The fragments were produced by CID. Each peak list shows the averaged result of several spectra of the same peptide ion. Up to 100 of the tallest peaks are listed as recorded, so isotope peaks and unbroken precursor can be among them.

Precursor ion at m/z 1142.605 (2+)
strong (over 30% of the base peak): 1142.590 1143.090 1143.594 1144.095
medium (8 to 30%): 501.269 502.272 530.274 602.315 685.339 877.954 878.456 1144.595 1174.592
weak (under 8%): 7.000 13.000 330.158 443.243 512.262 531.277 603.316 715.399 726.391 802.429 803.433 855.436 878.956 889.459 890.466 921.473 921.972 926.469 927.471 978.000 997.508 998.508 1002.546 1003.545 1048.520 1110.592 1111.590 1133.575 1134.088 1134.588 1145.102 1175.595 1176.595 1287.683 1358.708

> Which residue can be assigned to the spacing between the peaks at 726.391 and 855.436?
For a gap of 129.045, the match is glutamate (E), with residue mass 129.043.

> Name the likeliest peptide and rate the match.
* TLDLSPVEAALGDLSSLTPAASR [99%]

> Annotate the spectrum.
501.27 y5, 602.32 y6, 715.40 y7, 802.43 y8, 889.46 y9, 1002.55 y10, 1174.59 y12, 1287.68 y13, 1358.71 y14, 877.95 y18²⁺, 921.47 y19²⁺, 978.00 y20²⁺, 330.16 b3, 443.24 b4, 530.27 b5, 726.39 b7, 855.44 b8, 926.47 b9, 997.51 b10, 1110.59 b11, 512.26 b5-H2O, 502.27 a5, 1133.58 precursor-H2O²⁺, 1134.09 precursor-NH3²⁺, 1142.59 precursor²⁺, 531.28 b5 isotope, 603.32 y6 isotope, 803.43 y8 isotope, 878.46 y18²⁺ isotope, 878.96 y18²⁺ 2nd isotope, 890.47 y9 isotope, 921.97 y19²⁺ isotope, 927.47 b9 isotope, 998.51 b10 isotope, 1003.55 y10 isotope, 1111.59 b11 isotope, 1134.59 precursor-NH3²⁺ isotope, 1143.09 precursor²⁺ isotope, 1143.59 precursor²⁺ 2nd isotope, 1144.10 precursor²⁺ 3rd isotope, 1175.60 y12 isotope, 1176.60 y12 2nd isotope

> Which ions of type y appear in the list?
y5, y6, y7, y8, y9, y10, y12, y13, y14, y18, y19 and y20.

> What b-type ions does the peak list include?
b3, b4, b5, b7, b8, b9, b10 and b11.

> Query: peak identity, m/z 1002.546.
For m/z 1002.546, the assignment is y10: the last 10 residues (LSSLTPAASR), charge 1+.